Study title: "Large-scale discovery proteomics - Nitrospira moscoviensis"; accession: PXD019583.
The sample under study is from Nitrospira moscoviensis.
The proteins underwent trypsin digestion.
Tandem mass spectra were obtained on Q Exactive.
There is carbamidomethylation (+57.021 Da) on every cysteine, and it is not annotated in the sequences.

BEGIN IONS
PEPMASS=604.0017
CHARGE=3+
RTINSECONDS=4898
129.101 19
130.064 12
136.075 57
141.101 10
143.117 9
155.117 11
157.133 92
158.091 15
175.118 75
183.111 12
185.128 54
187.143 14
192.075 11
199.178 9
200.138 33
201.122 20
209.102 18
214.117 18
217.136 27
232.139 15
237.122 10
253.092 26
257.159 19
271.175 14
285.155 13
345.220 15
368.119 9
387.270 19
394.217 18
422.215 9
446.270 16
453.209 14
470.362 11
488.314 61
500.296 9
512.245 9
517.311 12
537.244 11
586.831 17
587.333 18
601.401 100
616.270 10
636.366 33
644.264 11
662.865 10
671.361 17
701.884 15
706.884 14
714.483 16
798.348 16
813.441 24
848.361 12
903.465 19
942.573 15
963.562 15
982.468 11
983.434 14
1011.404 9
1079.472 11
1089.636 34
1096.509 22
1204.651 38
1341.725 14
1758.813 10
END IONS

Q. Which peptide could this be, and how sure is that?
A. LAGGVAHDFNNLLTVIR - 99%

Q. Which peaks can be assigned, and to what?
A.
175.118 y1
387.270 y3
488.314 y4
601.401 y5
714.483 y6
942.573 y8
1089.636 y9
1204.651 y10
1341.725 y11
671.361 y11^2+
706.884 y12^2+
813.441 y15^2+
185.128 b2
982.468 b10
1096.509 b11
158.091 y1-17
271.175 y2-17
1079.472 b11-17
157.133 a2
183.111 internal-TV-18
201.122 internal-TV
209.102 internal-AH
214.117 internal-GGV
253.092 internal-HD
285.155 internal-AGGV
Probably mixed in: LDDHYFGYMVLRPTGMATIGR [z=4] - y2 232.139, y3 345.220, y4 446.270, b5 644.264, y9 903.465